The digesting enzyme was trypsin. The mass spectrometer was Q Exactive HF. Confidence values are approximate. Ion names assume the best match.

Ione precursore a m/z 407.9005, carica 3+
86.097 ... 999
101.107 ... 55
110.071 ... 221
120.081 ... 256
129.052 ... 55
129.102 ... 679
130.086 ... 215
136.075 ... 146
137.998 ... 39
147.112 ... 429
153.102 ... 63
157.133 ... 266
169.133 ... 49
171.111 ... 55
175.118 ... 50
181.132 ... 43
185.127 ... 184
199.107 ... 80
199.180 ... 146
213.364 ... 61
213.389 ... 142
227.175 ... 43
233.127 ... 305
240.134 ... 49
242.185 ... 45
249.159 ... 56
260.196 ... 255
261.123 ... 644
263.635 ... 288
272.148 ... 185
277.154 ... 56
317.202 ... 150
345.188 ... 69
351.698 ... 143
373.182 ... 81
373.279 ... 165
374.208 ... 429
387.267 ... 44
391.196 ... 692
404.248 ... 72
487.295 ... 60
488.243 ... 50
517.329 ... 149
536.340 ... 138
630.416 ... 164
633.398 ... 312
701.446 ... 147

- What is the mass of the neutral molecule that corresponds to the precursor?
  Take the m/z, subtract 1.00728, multiply what remains by 3, and you get 1220.680 Da.

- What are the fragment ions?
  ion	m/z
y1	147.112
y2	260.196
y3	373.279
y4	536.340
y5	633.398
y5^2+	317.202
b3	391.196
b4	488.243
y1-18	129.102
y1-17	130.086
y2-18	242.185
b3-18	373.182
a1	101.107
PT-28 internal	171.111
PT internal	199.107
LL-28 internal	199.180
LL internal	227.175
PY-28 internal	233.127
YL-28 internal	249.159
PY internal	261.123
YL internal	277.154
PYL internal	374.208
Imm-L/I	86.097
Imm-F	120.081
Imm-Y	136.075

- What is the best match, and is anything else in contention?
  KFDPTPYLLK (prob. 99%)